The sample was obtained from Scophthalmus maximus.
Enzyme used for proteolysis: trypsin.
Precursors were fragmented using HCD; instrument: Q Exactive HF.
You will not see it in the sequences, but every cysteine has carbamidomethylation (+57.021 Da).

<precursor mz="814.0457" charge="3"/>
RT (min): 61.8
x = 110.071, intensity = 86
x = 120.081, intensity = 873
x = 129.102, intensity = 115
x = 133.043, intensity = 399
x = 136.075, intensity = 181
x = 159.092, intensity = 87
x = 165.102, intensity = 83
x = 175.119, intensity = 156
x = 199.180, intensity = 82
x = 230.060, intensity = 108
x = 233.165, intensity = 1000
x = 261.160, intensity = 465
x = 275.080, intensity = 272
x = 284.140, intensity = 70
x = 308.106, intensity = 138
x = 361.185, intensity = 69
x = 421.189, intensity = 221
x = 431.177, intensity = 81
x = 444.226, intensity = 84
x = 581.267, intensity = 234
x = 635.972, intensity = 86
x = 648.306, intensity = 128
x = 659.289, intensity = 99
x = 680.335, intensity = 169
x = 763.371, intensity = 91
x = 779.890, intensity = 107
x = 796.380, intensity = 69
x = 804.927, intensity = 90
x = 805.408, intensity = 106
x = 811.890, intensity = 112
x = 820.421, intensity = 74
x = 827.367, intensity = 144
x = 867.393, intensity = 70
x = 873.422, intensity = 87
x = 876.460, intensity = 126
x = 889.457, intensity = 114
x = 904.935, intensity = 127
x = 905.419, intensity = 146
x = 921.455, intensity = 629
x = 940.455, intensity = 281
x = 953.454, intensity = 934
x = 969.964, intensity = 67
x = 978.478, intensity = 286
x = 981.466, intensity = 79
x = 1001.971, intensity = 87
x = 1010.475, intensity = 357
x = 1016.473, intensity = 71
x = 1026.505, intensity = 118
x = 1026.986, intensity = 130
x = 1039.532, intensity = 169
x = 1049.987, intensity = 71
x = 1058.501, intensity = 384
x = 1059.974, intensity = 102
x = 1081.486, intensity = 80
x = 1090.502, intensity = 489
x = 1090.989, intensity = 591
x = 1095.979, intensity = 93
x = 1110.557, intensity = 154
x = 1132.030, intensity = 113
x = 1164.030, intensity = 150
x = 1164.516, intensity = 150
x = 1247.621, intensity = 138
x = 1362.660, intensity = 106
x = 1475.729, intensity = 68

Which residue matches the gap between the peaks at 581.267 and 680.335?
The peaks are 99.068 apart, matching valine (V) with residue mass 99.068.

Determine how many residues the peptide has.
Its length is 20 residues.

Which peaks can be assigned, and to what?
110.071 = imm(H), 120.081 = imm(F), 133.043 = imm(C(cam)), 136.075 = imm(Y), 159.092 = imm(W), 175.119 = y1, 233.165 = a2, 261.160 = b2, 275.080 = int(CN), 284.140 = int(PW), 308.106 = int(FC), 361.185 = y3, 421.189 = b3, 431.177 = int(PWM[Oxidation]), 581.267 = y5, 659.289 = int(PWM[Oxidation]ID), 680.335 = y6, 763.371 = y7-64, 779.890 = y14-64(2+), 811.890 = y14(2+), 827.367 = y7, 876.460 = y8-64, 904.935 = y15(2+), 921.455 = y16-64(2+), 940.455 = y8, 953.454 = y16(2+), 978.478 = y17-64(2+), 1001.971 = y17-17(2+), 1010.475 = y17(2+), 1039.532 = y9, 1059.974 = b18-18(2+), 1081.486 = y18-18(2+), 1090.502 = y18(2+), 1110.557 = y10, 1132.030 = y19-64(2+), 1164.030 = y19(2+), 1247.621 = y11, 1362.660 = y12, 1475.729 = y13

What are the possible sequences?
{"IFCNPWM[Oxidation]IDHAVLM[Oxidation]VGYGER": 0.99}

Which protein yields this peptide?
Cathepsin F (SMAX5B_019132, A0A2U9C7B9), residues 416 to 435 (not unique: other genes encoding it, 2).

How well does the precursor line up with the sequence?
The m/z should be 814.0464 in theory, so the error is -0.9 ppm.